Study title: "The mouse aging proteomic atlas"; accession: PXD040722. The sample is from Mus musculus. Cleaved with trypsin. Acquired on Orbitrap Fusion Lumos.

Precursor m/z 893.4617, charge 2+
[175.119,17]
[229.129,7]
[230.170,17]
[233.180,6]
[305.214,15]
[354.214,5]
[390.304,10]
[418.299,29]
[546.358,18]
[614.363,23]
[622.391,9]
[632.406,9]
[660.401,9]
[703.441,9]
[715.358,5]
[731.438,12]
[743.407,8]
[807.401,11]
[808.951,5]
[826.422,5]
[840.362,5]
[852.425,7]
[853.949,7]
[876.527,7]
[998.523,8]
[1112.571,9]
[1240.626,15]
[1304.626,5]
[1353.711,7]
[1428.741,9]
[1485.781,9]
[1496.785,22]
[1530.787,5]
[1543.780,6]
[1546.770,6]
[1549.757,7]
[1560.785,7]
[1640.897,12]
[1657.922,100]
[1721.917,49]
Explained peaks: 418.299 b_1, 614.363 y_6-CH4SO, 546.358 b_2, 175.119 y_1, 305.214 intact tag, 731.438 b_4, 807.401 y_7, 390.304 a_1, 703.441 a_4, 632.406 a_3, 660.401 b_3, 743.407 y_7-CH4SO, 1304.626 y_12-CH4SO
Leading candidate: (tmtpro)-LQNAM(ox)TESGVM(ox)LR (99%)
PTMs: a TMTpro tag on the N-terminus, oxidation on M5 and oxidation on M11; Elemental formula: C67[13C]7H129N19[15N]2O25S2; Calculated mass: 1784.9085 Da; Precursor mass error: +0.2 ppm; Explained intensity: 33%; Cleavages seen: 6 of 12; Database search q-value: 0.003; Taxon: Mus musculus; Order not shown by the fragments: M5-T6, E7-L12